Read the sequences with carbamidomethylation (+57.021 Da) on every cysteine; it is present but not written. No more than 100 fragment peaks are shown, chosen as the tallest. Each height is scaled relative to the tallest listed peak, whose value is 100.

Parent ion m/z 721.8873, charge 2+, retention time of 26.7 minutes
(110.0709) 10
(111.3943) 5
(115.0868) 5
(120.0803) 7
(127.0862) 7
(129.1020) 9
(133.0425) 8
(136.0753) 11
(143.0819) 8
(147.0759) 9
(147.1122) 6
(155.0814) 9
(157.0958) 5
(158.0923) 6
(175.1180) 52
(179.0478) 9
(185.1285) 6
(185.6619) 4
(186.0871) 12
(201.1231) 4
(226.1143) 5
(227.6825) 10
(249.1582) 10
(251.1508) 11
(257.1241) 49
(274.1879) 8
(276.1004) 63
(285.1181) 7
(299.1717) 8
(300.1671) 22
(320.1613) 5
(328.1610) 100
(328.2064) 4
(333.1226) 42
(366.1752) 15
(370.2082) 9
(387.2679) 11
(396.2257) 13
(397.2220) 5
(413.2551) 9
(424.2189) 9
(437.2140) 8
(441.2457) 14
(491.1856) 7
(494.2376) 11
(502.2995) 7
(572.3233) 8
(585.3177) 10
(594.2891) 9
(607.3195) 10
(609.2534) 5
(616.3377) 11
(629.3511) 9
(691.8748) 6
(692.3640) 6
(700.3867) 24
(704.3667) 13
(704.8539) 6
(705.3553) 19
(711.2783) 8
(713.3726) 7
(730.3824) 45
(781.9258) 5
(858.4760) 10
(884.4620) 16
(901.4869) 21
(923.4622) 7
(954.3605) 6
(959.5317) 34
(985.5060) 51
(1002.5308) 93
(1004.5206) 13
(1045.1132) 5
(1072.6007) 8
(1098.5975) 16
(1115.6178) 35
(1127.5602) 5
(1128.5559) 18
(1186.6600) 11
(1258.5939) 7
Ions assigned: y1 +R at 175.1180, y2 +V at 274.1879, y3 +L at 387.2679, y4 +D at 502.2995, y5 +N at 616.3377, y6 +N at 730.3824, y7 +K(carb) at 901.4869, y8 +T at 1002.5308, y9 +I at 1115.6178, y10 +A at 1186.6600, b2 +AA at 143.0819, b3 +N at 257.1241, b4 +A at 328.1610, b5 +I at 441.2457, y1-NH3 at 158.0923, y7-NH3 at 884.4620, y8-NH3 at 985.5060, y9-NH3 at 1098.5975, y10-NH3++ at 585.3177, b5-NH3 at 424.2189, b9-H2O at 923.4622, a2 at 115.0868, a4 at 300.1671, precursor-NH3++ at 713.3726, int AI at 185.1285, int AN at 186.0871, int NAI at 299.1717, int ANAI at 370.2082
Best match: AANAITK(carb)NNDLVR
Probability: 90%
Next best: n/a
Mods: carbamylation on K7
Calculated mass: 1441.7637 Da
Mass error: -2.6 ppm
Backbone bonds with an ion: 11 of 12
Source protein: Tropomodulin-3 (TMOD3, Q9NYL9)
Location: 331-343

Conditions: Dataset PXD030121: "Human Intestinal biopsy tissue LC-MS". The sample analysed here came from Homo sapiens. Experimental condition: material: colon biopsy tissue; clinical group: severe ulcerative colitis; treatment: none (no infliximab history). The protease used was trypsin. Peptides were fragmented with HCD and the spectra were recorded on Orbitrap Exploris 480.